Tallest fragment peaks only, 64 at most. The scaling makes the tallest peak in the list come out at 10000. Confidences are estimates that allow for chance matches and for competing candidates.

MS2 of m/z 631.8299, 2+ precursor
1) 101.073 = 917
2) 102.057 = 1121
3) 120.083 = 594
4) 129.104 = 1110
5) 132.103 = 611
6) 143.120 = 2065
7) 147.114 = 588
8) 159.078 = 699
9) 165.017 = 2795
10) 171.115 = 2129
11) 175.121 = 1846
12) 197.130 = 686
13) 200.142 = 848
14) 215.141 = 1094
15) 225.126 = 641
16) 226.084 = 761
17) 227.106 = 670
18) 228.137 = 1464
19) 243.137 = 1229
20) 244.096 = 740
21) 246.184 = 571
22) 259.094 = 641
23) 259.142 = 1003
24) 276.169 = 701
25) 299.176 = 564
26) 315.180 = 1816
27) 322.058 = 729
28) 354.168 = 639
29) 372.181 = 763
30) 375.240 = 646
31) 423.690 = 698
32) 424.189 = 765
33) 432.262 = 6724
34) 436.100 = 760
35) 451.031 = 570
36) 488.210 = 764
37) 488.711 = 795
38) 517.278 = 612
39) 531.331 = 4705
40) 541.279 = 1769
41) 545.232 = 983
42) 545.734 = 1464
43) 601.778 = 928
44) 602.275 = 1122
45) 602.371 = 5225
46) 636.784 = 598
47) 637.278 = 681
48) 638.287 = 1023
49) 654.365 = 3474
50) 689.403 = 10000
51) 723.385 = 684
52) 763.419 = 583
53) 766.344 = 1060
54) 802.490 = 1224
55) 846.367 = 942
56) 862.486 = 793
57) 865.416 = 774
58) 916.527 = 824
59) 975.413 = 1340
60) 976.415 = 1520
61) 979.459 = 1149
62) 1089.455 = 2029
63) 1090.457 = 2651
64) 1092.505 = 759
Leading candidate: VALNVQFDNDK
Estimated confidence: 90%
Modifications: none
Calculated mass: 1261.6303 Da
Precursor error: +11.9 ppm
Intensity explained: 13%
Bond coverage: 6 of 10
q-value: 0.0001
Ions assigned:
* 101.073 = Imm-Q
* 120.083 = Imm-F
* 129.104 = y1-H2O
* 143.120 = a2
* 147.114 = y1
* 171.115 = b2
* 638.287 = y5
* 766.344 = y6
* 865.416 = y7
* 979.459 = y8

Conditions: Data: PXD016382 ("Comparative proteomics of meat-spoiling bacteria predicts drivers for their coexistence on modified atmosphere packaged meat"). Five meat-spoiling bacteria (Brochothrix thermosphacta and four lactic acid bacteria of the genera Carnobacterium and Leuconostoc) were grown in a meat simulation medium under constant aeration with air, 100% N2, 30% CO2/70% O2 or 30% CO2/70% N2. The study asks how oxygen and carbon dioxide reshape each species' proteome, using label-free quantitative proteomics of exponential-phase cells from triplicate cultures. Sample conditions: material: bacterial cells; medium: meat simulation medium; time: exponential growth phase. The proteins had been digested by trypsin. Which instrument and fragmentation? Q Exactive HF-X and HCD.